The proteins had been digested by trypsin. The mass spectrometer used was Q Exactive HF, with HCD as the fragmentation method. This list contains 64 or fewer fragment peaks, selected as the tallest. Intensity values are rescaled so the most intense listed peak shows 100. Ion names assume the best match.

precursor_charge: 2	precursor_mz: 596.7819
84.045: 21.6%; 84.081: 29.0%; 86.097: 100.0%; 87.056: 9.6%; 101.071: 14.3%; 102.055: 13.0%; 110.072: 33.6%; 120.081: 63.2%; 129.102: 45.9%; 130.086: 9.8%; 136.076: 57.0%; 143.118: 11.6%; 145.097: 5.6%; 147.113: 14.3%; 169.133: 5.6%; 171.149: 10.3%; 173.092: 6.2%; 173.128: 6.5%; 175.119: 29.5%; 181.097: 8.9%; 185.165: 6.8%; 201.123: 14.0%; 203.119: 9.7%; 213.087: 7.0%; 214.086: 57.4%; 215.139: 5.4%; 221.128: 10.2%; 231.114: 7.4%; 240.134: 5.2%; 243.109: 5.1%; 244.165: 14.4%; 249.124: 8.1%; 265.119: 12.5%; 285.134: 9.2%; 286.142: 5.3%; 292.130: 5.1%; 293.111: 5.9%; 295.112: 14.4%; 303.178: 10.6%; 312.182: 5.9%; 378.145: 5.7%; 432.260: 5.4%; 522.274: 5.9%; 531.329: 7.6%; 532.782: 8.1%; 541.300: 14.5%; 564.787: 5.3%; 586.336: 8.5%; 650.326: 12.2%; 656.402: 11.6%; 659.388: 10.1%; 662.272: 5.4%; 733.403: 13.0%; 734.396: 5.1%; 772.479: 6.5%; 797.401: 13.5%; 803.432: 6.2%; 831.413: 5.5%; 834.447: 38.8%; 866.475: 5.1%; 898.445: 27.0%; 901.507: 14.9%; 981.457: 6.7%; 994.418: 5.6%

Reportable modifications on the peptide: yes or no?
Yes, the peptide carries oxidation on M2 and oxidation on M6.

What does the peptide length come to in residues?
Its length is 9 residues.

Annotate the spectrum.
y1+ = 175.119; y4+ = 522.274; y5+ = 650.326; y6+ = 797.401; y7+ = 898.445; b2+ = 295.112; y6-CH4SO+ = 733.403; y7-CH4SO+ = 834.447; b2-CH4SO+ = 231.114; b3-H2O+ = 378.145; imm(Q-NH3) = 84.045; imm(L/I) = 86.097; imm(Q) = 101.071; imm(F) = 120.081

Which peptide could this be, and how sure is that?
FM(ox)TFQM(ox)SLR
ID confidence: secure

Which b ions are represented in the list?
b2.

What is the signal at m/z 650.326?
m/z 650.326 = y5+; the last 5 residues (QMSLR), charge 1+.